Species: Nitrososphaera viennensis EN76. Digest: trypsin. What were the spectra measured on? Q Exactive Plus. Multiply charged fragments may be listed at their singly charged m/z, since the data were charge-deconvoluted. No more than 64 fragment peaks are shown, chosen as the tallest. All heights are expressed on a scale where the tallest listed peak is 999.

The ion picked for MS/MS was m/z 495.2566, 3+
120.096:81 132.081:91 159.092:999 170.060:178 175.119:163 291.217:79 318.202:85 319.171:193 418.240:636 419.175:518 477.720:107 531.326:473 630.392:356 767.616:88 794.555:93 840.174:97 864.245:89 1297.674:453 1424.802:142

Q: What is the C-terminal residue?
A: R = arginine.

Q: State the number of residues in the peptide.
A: The peptide is 12 residues long.

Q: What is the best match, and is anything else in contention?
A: WC(+57.02)VRHDVIVGSR - 0.99

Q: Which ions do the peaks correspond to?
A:
m/z 159.09: imm W
m/z 175.12: y1+
m/z 319.17: y3+
m/z 418.24: y4+
m/z 419.18: b6-NH3++
m/z 531.33: y5+
m/z 630.39: y6+
m/z 1297.67: y11+

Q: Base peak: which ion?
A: m/z 159.092 represents imm W, namely the immonium ion of tryptophan.

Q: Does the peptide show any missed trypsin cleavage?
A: 1 found, after R4.